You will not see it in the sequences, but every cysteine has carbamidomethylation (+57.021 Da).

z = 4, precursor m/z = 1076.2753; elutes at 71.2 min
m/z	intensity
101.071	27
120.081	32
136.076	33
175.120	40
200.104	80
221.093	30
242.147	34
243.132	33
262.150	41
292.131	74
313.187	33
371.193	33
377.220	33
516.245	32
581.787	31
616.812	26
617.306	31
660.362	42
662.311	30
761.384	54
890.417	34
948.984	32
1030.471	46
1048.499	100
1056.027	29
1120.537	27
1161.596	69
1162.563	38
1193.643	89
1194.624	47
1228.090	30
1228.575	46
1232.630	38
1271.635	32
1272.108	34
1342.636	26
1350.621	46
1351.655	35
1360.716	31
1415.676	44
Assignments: 175.120 y1 +R | 262.150 y2 +S | 660.362 y6 | 1193.643 y11 | 948.984 y17 2+ | 1228.090 y22 2+ | 1350.621 y25 2+ +GTS | 221.093 b2 +YG | 292.131 b3 +A | 662.311 b6 +IQE | 761.384 b7 +V | 890.417 b8 +E | 1048.499 b10 +SA | 1161.596 b11 +I | 1232.630 b12 +A | 516.245 b5-NH3 | 1030.471 b10-H2O | 200.104 internal-AQ | 313.187 internal-AIQ | 371.193 internal-IQE | 101.071 Imm-Q | 136.076 Imm-Y
Sequence: YGAIQEVESAIAQLEGTSSEENVM(+15.99)LTENVGPEHIAEVVSR - good, 90%
Elemental formula: C182H293N49O69S
Precursor error: +1.8 ppm
Explained intensity: 63%
Bond coverage: 15 of 39
Stretches of unproven order: Y1-G2, I4-E6, S9-A10, Q13-E15, G16-S18, S19-V23, M24-V29, G30-I34, A35-V38

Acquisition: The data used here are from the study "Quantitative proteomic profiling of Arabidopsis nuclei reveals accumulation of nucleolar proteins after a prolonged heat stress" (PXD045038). Sample source (organism): Arabidopsis thaliana. Percoll-gradient nuclei isolation from seedlings; nuclear proteins stacked in SDS-PAGE gel, in-gel trypsin digestion; nanoAcquity nanoLC coupled to Q Exactive Plus, data-dependent acquisition, label-free XIC quantification (Proline). Conditions of this sample: strain: Col-0; material: seedling nuclei; time: 15-day-old seedlings; medium: MS medium with 1% sucrose; extract: nuclear protein extract. Digestion of the proteins employed trypsin. Note that the instrument was Q Exactive Plus.